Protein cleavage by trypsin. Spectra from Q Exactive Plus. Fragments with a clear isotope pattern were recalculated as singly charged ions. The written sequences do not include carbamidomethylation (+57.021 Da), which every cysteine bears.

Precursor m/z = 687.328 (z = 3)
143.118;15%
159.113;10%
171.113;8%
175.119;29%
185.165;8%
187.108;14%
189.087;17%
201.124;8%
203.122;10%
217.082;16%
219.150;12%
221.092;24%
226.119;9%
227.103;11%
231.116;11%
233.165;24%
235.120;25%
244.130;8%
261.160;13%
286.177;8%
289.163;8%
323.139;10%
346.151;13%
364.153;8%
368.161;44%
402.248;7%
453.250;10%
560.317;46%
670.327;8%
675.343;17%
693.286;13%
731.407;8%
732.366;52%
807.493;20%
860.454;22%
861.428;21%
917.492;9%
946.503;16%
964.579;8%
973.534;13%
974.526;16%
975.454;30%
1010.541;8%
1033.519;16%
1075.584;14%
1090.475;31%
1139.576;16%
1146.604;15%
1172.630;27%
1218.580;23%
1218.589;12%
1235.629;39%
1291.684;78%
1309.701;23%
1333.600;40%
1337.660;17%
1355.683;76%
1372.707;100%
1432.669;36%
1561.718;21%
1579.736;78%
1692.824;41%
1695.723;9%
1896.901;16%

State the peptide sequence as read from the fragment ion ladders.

Taking the precursor at m/z 687.328 with its charge of 3+, we get a neutral mass of 2058.962 Da.

y-ion ladder, read starting at the C-terminus, from H2O plus a proton (19.018):
y1 175.119: +156.101 = R
y2 289.163: +114.044 = N
y3 402.248: +113.085 = L/I
y5 560.317: +158.069 = a gap that may be A + S, or G + T (this step gives no order)
y6 675.343: +115.026 = a gap consistent with D
y7 732.366: +57.023 = G
y9 975.454: +243.088 = a gap that may be D + Q, or E + N, or G + W (this step gives no order)
y10 1090.475: +115.021 = D
y11 1218.580: +128.105 = K
y12 1333.600: +115.020 = D
y13 1432.669: +99.069 = V
y14 1579.736: +147.067 = F
y15 1692.824: +113.088 = L/I
y17 1896.901: +204.077 = a gap that may be F + G (this step gives no order)
Spacing between the final y ion and MH+: 163.07 = Y

For the b series, read from the N-terminus and start from a proton (1.007):
b2 221.092: +220.085 = a gap that may be G + Y (this step gives no order)
b3 368.161: +147.069 = F

From b 221.092, y 1896.901 and the neutral mass: 57.02 = G

Putting the steps together: YGFLFVDKD[243.088 Da]G[115.026 Da][158.069 Da]LNR. This is not a full sequence. Mass does not tell L from I, so L stands for either.

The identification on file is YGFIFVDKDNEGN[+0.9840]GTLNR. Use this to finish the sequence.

NE accounts for the 243.088 gap (calc. 243.086).
N[+0.9840] accounts for the 115.026 gap (calc. 115.027).
GT accounts for the 158.069 gap (calc. 158.069).
Calculated mass 2058.965 Da; observed 2058.962 Da.

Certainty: 0.99
Peak labels: {"y(1)": 175.119, "b(2)": 221.092, "y(2)": 289.163, "b(3)": 368.161, "y(3)": 402.248, "y(5)": 560.317, "y(6)": 675.343, "y(7)": 732.366, "y(9)": 975.454, "y(10)": 1090.475, "y(11)": 1218.580, "y(12)": 1333.600, "y(13)": 1432.669, "y(14)-H2O": 1561.718, "y(14)": 1579.736, "y(15)": 1692.824, "y(17)": 1896.901}